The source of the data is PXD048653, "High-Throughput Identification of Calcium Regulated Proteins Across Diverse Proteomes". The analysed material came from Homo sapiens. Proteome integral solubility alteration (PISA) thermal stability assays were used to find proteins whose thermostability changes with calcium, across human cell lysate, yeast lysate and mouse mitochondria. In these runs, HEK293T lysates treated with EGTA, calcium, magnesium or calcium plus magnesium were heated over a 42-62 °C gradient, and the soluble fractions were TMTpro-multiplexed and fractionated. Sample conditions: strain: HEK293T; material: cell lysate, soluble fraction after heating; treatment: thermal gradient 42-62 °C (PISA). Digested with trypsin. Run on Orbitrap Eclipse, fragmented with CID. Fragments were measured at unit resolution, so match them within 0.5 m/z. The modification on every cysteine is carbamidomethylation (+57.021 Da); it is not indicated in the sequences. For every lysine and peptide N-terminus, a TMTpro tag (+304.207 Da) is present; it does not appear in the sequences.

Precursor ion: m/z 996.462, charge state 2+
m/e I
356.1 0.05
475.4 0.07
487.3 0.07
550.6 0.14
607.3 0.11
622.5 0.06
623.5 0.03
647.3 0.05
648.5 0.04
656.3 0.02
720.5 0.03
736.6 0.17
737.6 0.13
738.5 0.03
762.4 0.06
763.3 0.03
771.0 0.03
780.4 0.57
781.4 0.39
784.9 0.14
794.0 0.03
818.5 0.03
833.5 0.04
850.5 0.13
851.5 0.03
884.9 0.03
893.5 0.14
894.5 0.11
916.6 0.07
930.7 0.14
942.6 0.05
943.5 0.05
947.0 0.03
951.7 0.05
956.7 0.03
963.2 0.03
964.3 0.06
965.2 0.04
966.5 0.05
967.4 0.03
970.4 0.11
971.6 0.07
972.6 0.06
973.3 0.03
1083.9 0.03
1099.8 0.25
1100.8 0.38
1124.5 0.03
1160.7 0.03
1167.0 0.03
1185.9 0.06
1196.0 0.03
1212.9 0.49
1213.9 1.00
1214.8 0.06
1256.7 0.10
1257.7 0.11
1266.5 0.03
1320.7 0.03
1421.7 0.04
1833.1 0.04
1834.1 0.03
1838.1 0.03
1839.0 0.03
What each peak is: 780.4 = y6+; 1212.9 = b8+; 1099.8 = b7+; 736.6 = b4+; 893.5 = y7+; 784.9 = b11++; 550.6 = b7++; 970.4 = b6+; 607.3 = b8++; 1256.7 = y10+; 971.6 = b6+ isotope; 475.4 = b2+; 622.5 = b3+; 762.4 = y6-H2O+; 942.6 = a6+; 1421.7 = b10-NH3+; 833.5 = b5+; 763.3 = y6-H2O+ isotope; 623.5 = b3+ isotope; 1196.0 = b8-NH3+
Sequence: GIFNPHEIPEEMCD (very high, 99%)
Cleavages seen: 8 of 13
Precursor neutral mass: 1990.909 Da
Cleavage: one end was not made by the enzyme
Residues the ladder does not order: G1-I2, P9-E11, M12-D14